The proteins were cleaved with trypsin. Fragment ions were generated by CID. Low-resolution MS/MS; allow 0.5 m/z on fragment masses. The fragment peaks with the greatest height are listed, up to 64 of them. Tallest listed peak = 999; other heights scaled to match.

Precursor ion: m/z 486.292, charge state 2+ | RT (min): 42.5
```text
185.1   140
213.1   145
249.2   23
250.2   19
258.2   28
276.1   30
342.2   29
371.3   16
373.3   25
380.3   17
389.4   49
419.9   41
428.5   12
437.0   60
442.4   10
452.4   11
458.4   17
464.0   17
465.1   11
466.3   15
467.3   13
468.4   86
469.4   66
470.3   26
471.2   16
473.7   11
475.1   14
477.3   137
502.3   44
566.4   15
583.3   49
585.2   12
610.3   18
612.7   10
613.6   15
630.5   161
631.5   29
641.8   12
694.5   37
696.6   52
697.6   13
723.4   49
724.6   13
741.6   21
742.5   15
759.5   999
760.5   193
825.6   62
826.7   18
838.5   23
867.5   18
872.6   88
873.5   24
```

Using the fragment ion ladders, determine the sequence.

Converting the precursor at m/z 486.292 (2+) to neutral mass gives 970.569 Da.

y ions read from the C-terminal end; the starting point is water plus a proton (19.018):
y2 276.1: +257.1 = maybe A + W, or E + K/Q, or R + T; order not shown
y3 389.4: +113.3 = L/I
y4 502.3: +112.9 = L/I
y5 630.5: +128.2 = K/Q
y6 759.5: +129.0 = E
y7 872.6: +113.1 = L/I
Remaining mass between the last y ion and MH+: 99.0 = V

b ions: N-terminus first, starting mass one proton (1.007):
b2 213.1: +212.1 = maybe D + P, or L/I + V; order not shown
b3 342.2: +129.1 = E
b5 583.3: +241.1 = maybe K/Q + L/I; order not shown
b6 696.6: +113.3 = L/I
b7 825.6: +129.0 = E
Interval from the last b ion to the full peptide (MH+ less H2O): 128.0 = K/Q

For the matched peptide, VLEQIIEK, the calculated mass is 970.570 Da. The steps do not tell L from I or K from Q, so the letters chosen there are not shown by the ladders.

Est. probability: 99%
Annotation: 185.1 -> a2, 213.1 -> b2, 258.2 -> y2-H2O, 276.1 -> y2, 342.2 -> b3, 389.4 -> y3, 437.0 -> y7(2+), 477.3 -> prec-H2O(2+), 502.3 -> y4, 583.3 -> b5, 630.5 -> y5, 631.5 -> y5 iso1, 696.6 -> b6, 697.6 -> b6 iso1, 741.6 -> y6-H2O, 759.5 -> y6, 760.5 -> y6 iso1, 825.6 -> b7, 826.7 -> b7 iso1, 872.6 -> y7, 873.5 -> y7 iso1